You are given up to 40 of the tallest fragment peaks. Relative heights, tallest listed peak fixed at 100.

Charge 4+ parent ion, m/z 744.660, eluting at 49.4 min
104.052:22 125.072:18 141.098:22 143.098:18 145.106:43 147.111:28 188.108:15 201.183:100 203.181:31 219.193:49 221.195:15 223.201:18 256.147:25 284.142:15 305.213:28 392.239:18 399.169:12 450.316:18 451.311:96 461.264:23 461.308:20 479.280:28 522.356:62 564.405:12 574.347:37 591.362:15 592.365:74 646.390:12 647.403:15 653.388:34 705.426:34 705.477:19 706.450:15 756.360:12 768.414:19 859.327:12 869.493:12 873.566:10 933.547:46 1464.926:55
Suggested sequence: (+304.21)-SSILLDVK(+304.21)PWDDETDMAK(+304.21)
Confidence: 99%
Molecular formula: C111[13C]21H215N30[15N]3O41S
Cleavages seen: 9 of 17
Protein: Elongation factor 1-beta (EEF1B2, P24534)
Residues: 140-157
Neutral mass: 2974.611 Da
Stretches of unproven order: L4-D6, V7-K8, P9-T14
Fragment annotation:
104.052,imm M
305.213,intact tag
392.239,b1
451.311,y1
461.264,b2-H2O
479.280,b2
522.356,y2
574.347,b3-H2O
592.365,b3
647.403,DVK(+304.21) internal
653.388,y3
756.360,y10 2+
768.414,y4
933.547,b6
1464.926,b8

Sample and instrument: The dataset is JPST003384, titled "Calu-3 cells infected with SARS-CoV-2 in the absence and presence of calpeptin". The sample was obtained from Homo sapiens. Sample details: strain: Calu-3; material: cells. Digestion of the proteins employed trypsin. The experiment used TripleTOF 5600 as its mass spectrometer.